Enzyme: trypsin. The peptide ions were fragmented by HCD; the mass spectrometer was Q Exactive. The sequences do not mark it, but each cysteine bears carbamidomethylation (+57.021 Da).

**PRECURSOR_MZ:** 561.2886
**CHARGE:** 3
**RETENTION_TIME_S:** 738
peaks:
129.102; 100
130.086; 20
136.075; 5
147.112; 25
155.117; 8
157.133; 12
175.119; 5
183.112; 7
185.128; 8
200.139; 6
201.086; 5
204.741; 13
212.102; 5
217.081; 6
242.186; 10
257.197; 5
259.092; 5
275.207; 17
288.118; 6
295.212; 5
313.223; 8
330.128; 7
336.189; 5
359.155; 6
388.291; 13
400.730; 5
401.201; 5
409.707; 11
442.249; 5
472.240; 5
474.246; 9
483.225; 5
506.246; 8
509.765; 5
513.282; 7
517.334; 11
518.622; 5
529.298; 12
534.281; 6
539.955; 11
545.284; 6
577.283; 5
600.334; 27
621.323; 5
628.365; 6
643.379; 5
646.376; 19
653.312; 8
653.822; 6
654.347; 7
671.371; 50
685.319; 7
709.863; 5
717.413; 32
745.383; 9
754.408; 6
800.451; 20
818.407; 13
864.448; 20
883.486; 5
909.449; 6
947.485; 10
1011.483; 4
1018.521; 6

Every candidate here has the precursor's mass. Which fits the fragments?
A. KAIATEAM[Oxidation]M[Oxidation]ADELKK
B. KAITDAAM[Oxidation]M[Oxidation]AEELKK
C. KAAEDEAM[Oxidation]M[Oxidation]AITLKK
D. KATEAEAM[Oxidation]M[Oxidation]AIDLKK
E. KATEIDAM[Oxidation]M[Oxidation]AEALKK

Answer: B

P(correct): 0.99
Identified fragments: 129.102 y1-H2O, 671.371 b7, 717.413 y6, 600.334 b6, 147.112 y1, 800.451 y7-CH4SO, 864.448 y7, 130.086 y1-NH3, 646.376 y5, 275.207 y2, 388.291 y3, 818.407 b8, 157.133 int. AI-CO, 529.298 b5, 517.334 y4, 409.707 b8++, 539.955 precursor-CH4SO+++, 947.485 y8-CH4SO, 242.186 int. LK, 474.246 y8-CH4SO++, 313.223 b3, 185.128 int. AI, 506.246 y8++, 685.319 y12++, 330.128 int. AEE, 183.112 b2-NH3, 654.347 b7-NH3, 754.408 b8-CH4SO, 359.155 int. TDAA, 288.118 int. TDA, 628.365 y5-H2O, 545.284 y10-CH4SO++, 200.139 b2, 1018.521 y9-CH4SO, 217.081 int. TD, 336.189 b7++, 401.201 int. AITD, 201.086 int. AE, 259.092 int. EE, 483.225 b9++, 257.197 y2-H2O, 295.212 b3-H2O, 577.283 y10++, 643.379 a7, 1011.483 y8